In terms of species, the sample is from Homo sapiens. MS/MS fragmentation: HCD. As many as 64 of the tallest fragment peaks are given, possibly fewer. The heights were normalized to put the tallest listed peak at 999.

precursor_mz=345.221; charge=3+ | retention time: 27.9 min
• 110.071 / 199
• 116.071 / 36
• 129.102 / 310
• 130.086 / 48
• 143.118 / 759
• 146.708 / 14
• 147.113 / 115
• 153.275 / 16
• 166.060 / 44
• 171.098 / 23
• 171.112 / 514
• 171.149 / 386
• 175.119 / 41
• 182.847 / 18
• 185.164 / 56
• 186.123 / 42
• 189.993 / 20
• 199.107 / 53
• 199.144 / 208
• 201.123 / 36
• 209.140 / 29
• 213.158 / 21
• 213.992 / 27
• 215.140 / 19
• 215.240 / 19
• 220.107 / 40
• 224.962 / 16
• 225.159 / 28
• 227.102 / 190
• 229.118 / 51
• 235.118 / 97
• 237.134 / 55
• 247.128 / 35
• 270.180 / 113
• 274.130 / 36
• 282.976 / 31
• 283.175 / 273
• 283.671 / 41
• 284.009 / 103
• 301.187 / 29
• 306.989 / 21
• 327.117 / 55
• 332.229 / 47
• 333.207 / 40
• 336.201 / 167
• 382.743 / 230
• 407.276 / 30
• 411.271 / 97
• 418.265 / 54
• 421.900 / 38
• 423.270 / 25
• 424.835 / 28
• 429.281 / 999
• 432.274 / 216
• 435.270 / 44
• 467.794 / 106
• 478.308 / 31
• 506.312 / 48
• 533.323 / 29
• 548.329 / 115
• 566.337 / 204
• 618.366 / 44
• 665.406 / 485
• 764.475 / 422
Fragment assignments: y1 (147.113) | y3 (332.229) | y4 (429.281) | y5 (566.337) | y5^2 (283.671) | y6 (665.406) | y6^2 (333.207) | y7 (764.475) | y7^2 (382.743) | y8^2 (432.274) | y9^2 (467.794) | b2 (171.112) | b3 (270.180) | y1-H2O (129.102) | y1-NH3 (130.086) | y4-H2O (411.271) | b9-H2O^2 (435.270) | a2 (143.118) | int VV-CO (171.149) | int GK (186.123) | int VV (199.144) | int VH-CO (209.140) | int HP (235.118) | int VH (237.134) | int PGK (283.175) | int VVH (336.201) | H immonium (110.071)
Interpretation: VAVVVHPGKK [almost certain, 99%]
Mods: none
Theoretical neutral mass: 1032.6444 Da
Matched intensity: 80%
Cleavages seen: 8 of 9
Species: Homo sapiens
Measured neutral mass: 1032.641 Da